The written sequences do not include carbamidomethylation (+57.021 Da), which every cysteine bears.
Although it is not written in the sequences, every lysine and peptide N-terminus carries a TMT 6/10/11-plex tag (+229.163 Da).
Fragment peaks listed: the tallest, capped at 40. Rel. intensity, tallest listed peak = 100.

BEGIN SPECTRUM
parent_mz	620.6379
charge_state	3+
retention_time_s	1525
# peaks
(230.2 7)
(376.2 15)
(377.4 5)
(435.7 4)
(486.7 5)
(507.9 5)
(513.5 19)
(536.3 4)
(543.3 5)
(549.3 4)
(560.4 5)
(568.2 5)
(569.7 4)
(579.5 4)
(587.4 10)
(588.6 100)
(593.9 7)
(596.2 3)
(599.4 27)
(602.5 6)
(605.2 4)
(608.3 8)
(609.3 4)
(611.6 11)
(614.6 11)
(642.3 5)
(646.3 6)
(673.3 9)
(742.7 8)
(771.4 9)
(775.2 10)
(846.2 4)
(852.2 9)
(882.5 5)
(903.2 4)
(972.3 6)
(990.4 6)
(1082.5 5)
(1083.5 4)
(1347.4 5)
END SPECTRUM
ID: DDEGEAGSVEEHK, very strong
Chemical formula: C71[13C]8H124N18[15N]2O31
Calculated mass: 1858.8950 Da
Share of listed intensity explained: 36%
Backbone bonds with an ion: 9 of 12
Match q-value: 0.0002
Neutral mass: 1858.892 Da
Stretches of unproven order: D1-G4
Annotation: [(513.5, "y2"), (376.2, "y1"), (614.6, "precursor-H2O(3+)"), (775.2, "b5"), (771.4, "y4"), (742.7, "b12(2+)"), (646.3, "b4"), (972.3, "b8-H2O"), (990.4, "b8"), (377.4, "y1 isotope"), (642.3, "y3"), (543.3, "y8(2+)"), (1347.4, "b11"), (486.7, "b8-H2O(2+)"), (507.9, "y7(2+)"), (536.3, "b9-H2O(2+)"), (846.2, "b6"), (903.2, "b7"), (435.7, "y5(2+)")]

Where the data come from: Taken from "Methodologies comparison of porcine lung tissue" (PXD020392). Organism of origin: Sus scrofa domesticus. The sample: material: lung tissue; tmt mix: control and hydrogen sulfide inhalation lung samples; fraction: fraction 4. Cleavage enzyme: trypsin. Peptides were fragmented with CID and the spectra were recorded on Orbitrap Fusion Lumos. Fragments were measured at unit resolution, so match them within 0.5 m/z.